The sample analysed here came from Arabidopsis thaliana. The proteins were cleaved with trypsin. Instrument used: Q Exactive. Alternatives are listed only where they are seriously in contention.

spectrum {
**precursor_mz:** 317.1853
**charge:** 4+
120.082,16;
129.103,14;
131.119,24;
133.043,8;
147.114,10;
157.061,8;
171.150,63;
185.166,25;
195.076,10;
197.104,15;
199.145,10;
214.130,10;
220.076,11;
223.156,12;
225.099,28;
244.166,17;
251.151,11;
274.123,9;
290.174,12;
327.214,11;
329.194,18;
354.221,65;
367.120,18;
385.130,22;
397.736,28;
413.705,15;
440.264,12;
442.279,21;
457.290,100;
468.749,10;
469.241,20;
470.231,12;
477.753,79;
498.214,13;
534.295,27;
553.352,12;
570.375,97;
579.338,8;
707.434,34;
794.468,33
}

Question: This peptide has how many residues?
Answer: It has 11 residues.

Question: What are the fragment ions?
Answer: y1 (147.114), y2 (244.166), y4 (457.290), y5 (570.375), y6 (707.434), y6^2+ (354.221), y7 (794.468), y7^2+ (397.736), y8^2+ (477.753), y9^2+ (534.295), b2 (199.145), y1-H2O (129.103), y4-NH3 (440.264), y5-NH3 (553.352), y8-H2O^2+ (468.749), y8-NH3^2+ (469.241), a2 (171.150), internal SH-CO (197.104), internal GR (214.130), internal HL-CO (223.156), internal SH (225.099), internal HL (251.151), internal LC(cam) (274.123), internal LGR (327.214), internal C(cam)SH-H2O (367.120), internal C(cam)SH (385.130), internal LC(cam)SH (498.214), imm C(cam) (133.043)

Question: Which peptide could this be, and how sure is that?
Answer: VVLC(cam)SHLGRPK (99%)

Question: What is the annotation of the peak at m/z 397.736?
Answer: Assignment for m/z 397.736: y7^2+, i.e. the last 7 residues (SHLGRPK), charge 2+.